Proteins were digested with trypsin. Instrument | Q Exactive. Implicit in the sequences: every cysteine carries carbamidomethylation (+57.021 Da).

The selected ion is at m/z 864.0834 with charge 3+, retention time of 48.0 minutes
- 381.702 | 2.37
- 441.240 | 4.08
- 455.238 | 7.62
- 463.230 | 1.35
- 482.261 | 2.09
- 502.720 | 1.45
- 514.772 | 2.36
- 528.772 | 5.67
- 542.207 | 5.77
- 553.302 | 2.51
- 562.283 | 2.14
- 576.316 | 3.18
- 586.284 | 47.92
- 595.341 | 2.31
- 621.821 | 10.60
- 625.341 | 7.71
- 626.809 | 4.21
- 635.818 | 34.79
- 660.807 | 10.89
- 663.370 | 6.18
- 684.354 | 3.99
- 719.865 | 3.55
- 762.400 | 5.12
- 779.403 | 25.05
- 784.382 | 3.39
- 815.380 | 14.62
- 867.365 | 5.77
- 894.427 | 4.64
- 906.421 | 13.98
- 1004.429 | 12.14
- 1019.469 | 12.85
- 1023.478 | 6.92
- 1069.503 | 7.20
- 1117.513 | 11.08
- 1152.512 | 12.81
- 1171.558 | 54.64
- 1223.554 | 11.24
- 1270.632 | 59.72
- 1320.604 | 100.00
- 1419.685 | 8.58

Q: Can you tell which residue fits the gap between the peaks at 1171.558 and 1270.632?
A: The match is valine (V): gap 99.074, residue mass 99.068.

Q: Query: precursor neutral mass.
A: 2589.228 Da, found by subtracting 1.00728 from the m/z and multiplying the difference by 3.

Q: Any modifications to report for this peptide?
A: No, none.

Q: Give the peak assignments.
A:
y7: 779.403
y8 +D: 894.427
y9 +E: 1023.478
y10 +E: 1152.512
y11 +A: 1223.554
y12 +P: 1320.604
y12++: 660.807
y13 +V: 1419.685
b5: 625.341
b6 +H: 762.400
b6++: 381.702
b7++ +F: 455.238
b8++ +F: 528.772
b9 +D: 1171.558
b9++: 586.284
b10 +V: 1270.632
b10++: 635.818
b12++ +PA: 719.865
b13++ +E: 784.382
b15++ +ED: 906.421
b17++ +PE: 1019.469
b10-H2O++: 626.809
int(PEVH): 463.230
int(PAEED): 542.207
int(PEVHL): 576.316

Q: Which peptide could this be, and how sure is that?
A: RKPQDHFFDVPAEEDPEVHLGQ 99%

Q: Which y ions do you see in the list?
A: y7, y8, y9, y10, y11, y12 and y13.

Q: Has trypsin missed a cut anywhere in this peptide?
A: 1, after R1.

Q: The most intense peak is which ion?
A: m/z 1320.604 corresponds to y12, i.e. the last 12 residues (PAEEDPEVHLGQ), charge 1+.

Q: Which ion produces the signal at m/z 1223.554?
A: You are looking at y11 at m/z 1223.554, which corresponds to the last 11 residues (AEEDPEVHLGQ), charge 1+.